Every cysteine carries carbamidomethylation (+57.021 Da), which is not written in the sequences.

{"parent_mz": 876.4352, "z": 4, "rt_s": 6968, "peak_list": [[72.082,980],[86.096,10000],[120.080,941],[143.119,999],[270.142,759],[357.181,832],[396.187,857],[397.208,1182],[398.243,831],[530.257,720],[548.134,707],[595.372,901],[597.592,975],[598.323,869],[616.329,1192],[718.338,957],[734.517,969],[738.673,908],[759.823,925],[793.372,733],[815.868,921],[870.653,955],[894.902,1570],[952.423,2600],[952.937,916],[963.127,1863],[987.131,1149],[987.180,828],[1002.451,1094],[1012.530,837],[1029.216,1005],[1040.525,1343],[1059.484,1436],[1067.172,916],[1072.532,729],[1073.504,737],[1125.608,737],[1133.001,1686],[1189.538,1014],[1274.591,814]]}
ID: SSLSGLAPLEGILFDVDGTLCDSDPLHHYAFR - fairly high
Modified residues: only the fixed ones; Calculated monoisotopic mass: 3501.6875 Da; Precursor mass error: +6.9 ppm; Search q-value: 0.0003; Order taken from the database: S1-L3, S4-A7, P8-E10, D15-V16, G18-T19, L20-D24, P25-R32
Interpreted peaks: 72.082 (Imm-V) | 86.096 (Imm-L/I) | 120.080 (Imm-F) | 270.142 (b3-18) | 357.181 (b4-18) | 397.208 (internal PLEG) | 598.323 (b7-18) | 616.329 (b7) | 793.372 (y20^3) | 815.868 (y13^2) | 894.902 (y15^2) | 952.423 (y16^2) | 963.127 (y25^3) | 1012.530 (b11) | 1040.525 (y8) | 1059.484 (y18^2) | 1072.532 (y29^3) | 1125.608 (b12) | 1133.001 (y19^2) | 1189.538 (y20^2) | 1274.591 (y22^2)

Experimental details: In terms of species, the sample is from Morus alba. Conditions of this sample: material: suspension culture cells; extract: total protein, phenol extraction, tryptic digest; treatment: control (unelicited); time: 72 h. The sample was digested using trypsin. MS2 spectra: CID, acquired on 6550 iFunnel Q-TOF LC/MS.